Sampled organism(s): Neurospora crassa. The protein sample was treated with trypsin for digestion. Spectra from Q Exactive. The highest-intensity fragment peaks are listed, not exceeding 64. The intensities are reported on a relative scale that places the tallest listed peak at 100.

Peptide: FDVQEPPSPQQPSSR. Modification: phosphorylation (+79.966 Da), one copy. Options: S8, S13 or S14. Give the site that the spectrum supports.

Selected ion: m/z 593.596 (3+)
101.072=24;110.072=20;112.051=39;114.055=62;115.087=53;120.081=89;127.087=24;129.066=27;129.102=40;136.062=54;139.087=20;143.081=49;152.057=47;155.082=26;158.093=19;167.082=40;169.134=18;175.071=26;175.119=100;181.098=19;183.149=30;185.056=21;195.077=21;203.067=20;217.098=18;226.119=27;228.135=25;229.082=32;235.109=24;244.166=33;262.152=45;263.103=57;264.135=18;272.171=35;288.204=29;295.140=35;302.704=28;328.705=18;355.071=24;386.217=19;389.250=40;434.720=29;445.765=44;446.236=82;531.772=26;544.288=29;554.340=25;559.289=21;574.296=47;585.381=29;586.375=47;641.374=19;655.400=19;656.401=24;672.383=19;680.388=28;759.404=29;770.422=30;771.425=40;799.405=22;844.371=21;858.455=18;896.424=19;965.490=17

ion(s): y(4) at 446.236, y(5) at 574.296 and y(7) at 799.405 | fits: S8 | does not fit: S13. Take y(2) at 262.152, y(4) at 446.236 and y(5) at 574.296: this evidence fits S8 and not S14. The modified residue is S8: FDVQEPPS[+79.9663]PQQPSSR.

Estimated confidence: 0.99
Fragment matches: 175.12: y(1); 262.15: y(2); 446.24: y(4); 574.30: y(5); 799.41: y(7); 263.10: b(2); 158.09: y(1)-NH3; 434.72: y(8)-H3PO4++; 965.49: y(9)-H3PO4; 531.77: y(10)-H3PO4++; 235.11: a(2); 101.07: Q immonium; 120.08: F immonium